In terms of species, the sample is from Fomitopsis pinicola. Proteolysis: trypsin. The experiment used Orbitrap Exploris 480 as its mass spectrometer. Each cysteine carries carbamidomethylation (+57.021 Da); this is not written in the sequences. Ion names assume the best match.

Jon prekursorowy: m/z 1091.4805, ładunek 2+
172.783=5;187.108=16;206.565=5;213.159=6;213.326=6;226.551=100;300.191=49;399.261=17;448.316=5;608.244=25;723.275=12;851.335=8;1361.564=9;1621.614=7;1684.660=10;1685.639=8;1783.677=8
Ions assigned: 608.244 -> y5+ | 723.275 -> y6+ +N[Deamidated] | 851.335 -> y8+ +GA | 1684.660 -> y17+ | 1783.677 -> y18+ +V | 187.108 -> b2+ +SV | 300.191 -> b3+ +L | 399.261 -> b4+ +V | 213.159 -> internal-VL
Potential peptides:
1. SVLVVGSDAGNNAM[Oxidation]GAN[Deamidated]GCTDR [90%]
Molecular formula: C84H140N28O36S2
Monoisotopic mass: 2180.9426 Da
Bond coverage: 7 of 21
Protein: beta-glucosidase (FOMPIDRAFT_1131187, S8DS52)
Measured neutral mass: 2180.946 Da
Order not fixed by the main ion series: S1-V2, G6-M14, G15-A16, G18-R22